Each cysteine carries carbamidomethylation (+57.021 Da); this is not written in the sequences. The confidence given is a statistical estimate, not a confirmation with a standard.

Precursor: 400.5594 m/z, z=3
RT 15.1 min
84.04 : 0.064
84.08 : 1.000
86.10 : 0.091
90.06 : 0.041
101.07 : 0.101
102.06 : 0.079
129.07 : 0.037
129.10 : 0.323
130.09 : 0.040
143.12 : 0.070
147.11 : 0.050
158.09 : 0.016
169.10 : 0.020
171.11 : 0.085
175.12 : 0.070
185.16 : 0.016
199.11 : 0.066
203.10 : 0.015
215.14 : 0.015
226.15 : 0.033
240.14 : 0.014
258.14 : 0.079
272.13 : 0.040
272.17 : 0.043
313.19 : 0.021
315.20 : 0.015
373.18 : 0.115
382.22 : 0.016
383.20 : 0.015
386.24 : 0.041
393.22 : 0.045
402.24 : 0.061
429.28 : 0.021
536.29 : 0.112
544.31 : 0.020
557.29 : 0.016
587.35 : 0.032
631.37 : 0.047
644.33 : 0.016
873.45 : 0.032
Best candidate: KPTTEEKKPAA - 90%
Modified residues: none; Mass error: +0.5 ppm; Share of listed intensity explained: 50%; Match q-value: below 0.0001; Species: Homo sapiens
Ion assignments: 90.06 -> y1 | 258.14 -> y3 | 386.24 -> y4 | 536.29 -> y10++ | 226.15 -> b2 | 557.29 -> b5 | 240.14 -> y3-H2O | 313.19 -> y6-H2O++ | 84.04 -> immonium E-H2O | 84.08 -> immonium K-NH3 | 102.06 -> immonium E

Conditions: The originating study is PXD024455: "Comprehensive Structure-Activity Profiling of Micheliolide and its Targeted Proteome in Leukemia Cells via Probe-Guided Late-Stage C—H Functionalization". The biological material was derived from Homo sapiens. Sample details: strain: M9-ENL1; material: cell lysate; extract: neutravidin pull-down with biotinylated micheliolide probe. Protease used: trypsin. MS2 spectra: HCD, acquired on Q Exactive Plus.